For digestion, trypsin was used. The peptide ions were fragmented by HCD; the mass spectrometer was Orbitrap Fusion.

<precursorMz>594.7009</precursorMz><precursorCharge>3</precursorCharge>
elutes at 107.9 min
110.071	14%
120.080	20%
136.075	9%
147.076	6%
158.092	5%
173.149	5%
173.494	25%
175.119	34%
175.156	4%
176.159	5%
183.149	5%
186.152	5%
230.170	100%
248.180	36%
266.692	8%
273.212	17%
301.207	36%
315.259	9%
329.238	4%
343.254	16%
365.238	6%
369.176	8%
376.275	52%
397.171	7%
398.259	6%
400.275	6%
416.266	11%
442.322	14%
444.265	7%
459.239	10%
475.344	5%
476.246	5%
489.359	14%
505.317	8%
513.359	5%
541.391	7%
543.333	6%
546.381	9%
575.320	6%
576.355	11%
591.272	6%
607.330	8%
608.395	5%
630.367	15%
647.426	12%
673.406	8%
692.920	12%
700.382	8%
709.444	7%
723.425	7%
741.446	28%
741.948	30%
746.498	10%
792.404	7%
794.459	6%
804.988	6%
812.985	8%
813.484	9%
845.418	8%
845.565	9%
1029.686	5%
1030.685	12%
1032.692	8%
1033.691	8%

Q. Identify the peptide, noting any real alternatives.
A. [TMT6plex]-APPLTLEAIK[TMT6plex]DR (0.99)

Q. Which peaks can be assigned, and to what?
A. 230.170 -> whole tag; 301.207 -> b1; 175.119 -> y1; 741.948 -> y11^2 iso1; 741.446 -> y11^2; 273.212 -> a1; 692.920 -> y10^2; 416.266 -> y5^2; 709.444 -> b5; 398.259 -> b2; 608.395 -> b4; 158.092 -> y1-NH3

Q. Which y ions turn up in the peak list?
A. y1, y5, y10 and y11.

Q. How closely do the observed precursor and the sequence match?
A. The calculated m/z comes out at 594.7012, for an error of -0.4 ppm.